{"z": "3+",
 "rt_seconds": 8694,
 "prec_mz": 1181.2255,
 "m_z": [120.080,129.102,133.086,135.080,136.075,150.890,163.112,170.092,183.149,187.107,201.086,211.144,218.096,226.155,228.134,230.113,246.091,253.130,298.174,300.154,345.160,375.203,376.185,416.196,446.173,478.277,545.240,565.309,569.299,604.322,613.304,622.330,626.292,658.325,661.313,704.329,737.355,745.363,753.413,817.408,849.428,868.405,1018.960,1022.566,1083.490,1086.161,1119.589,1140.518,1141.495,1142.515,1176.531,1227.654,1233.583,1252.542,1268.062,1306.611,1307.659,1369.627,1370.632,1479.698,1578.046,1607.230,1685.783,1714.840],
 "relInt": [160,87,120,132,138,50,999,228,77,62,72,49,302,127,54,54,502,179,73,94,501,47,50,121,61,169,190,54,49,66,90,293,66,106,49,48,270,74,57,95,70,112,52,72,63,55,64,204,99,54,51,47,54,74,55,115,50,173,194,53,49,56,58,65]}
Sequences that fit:
1. NMVAELSSVFLDSLYSTDTVTQGSQMN[Deamidated]GSPKPH (prob. 99%)
Mods: deamidation on N27 | Monoisotopic mass: 3540.6389 Da | Precursor error: +4.5 ppm | Backbone bonds with an ion: 15 of 32 | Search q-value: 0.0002 | Protein match: Sphingosine-1-phosphate lyase 1 (SGPL1, O95470) | Species: Homo sapiens
Assigned peaks:
253.130 y2
478.277 y4
565.309 y5
622.330 y6
737.355 y7
868.405 y8
1083.490 y10
1140.518 y11
1369.627 y13
246.091 b2
345.160 b3
416.196 b4
545.240 b5
658.325 b6
745.363 b7
604.322 y6-H2O
218.096 a2
187.107 SV internal
201.086 AE internal
226.155 PK internal
230.113 TQ internal
300.154 VAE internal
376.185 FLD internal
120.080 immonium F
136.075 immonium Y
1370.632 y13 isotope

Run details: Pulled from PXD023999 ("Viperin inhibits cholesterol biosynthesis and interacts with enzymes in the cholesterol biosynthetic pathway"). organism=Homo sapiens. The sample: strain: HEK293T; material: cells; genotype: 3x-FLAG-viperin overexpression; treatment: anti-FLAG pull-down; extract: anti-FLAG immunoprecipitation. The digesting enzyme was trypsin. Peptides were fragmented with HCD and the spectra were recorded on Orbitrap Fusion.